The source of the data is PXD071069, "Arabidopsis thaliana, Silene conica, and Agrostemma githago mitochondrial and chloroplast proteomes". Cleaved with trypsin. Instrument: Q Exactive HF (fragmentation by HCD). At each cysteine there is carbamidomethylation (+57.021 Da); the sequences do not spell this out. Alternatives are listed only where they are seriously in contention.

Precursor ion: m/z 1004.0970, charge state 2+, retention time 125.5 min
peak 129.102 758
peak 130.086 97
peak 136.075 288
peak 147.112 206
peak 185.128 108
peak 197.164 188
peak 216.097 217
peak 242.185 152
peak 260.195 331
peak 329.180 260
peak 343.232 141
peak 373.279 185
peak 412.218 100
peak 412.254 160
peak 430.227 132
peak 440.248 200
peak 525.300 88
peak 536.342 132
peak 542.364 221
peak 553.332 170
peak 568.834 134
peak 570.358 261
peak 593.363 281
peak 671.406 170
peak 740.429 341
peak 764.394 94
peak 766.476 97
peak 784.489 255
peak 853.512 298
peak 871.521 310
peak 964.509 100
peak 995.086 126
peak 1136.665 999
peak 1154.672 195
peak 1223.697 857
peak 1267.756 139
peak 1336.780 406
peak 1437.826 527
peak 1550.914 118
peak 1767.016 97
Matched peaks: 147.11 [y1+] | 260.20 [y2+] | 373.28 [y3+] | 536.34 [y4+] | 593.36 [y5+] | 740.43 [y6+] | 853.51 [y7+] | 1136.67 [y10+] | 568.83 [y10++] | 1223.70 [y11+] | 1336.78 [y12+] | 1437.83 [y13+] | 1550.91 [y14+] | 242.19 [b2+] | 343.23 [b3+] | 570.36 [b5+] | 671.41 [b6+] | 784.49 [b7+] | 871.52 [b8+] | 1154.67 [b11+] | 1267.76 [b12+] | 129.10 [y1-H2O+] | 130.09 [y1-NH3+] | 440.25 [b4-NH3+] | 553.33 [b5-NH3+] | 766.48 [b7-H2O+] | 542.36 [a5+] | 995.09 [prec-H2O++] | 216.10 [internal-TN] | 329.18 [internal-ITN] | 430.23 [internal-TNLT] | 136.08 [immonium Y]
Rank 1: KITNLTLSPSVIFGYLLK [very high, 99%]
Mods: none
Theoretical neutral mass: 2006.1816 Da
Precursor mass error: -1.1 ppm
Share of listed intensity explained: 91%
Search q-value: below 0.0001
From protein: Photosystem II CP43 reaction center protein (psbC, P56778)
Residues whose order the peaks leave open: K1-I2, P9-V11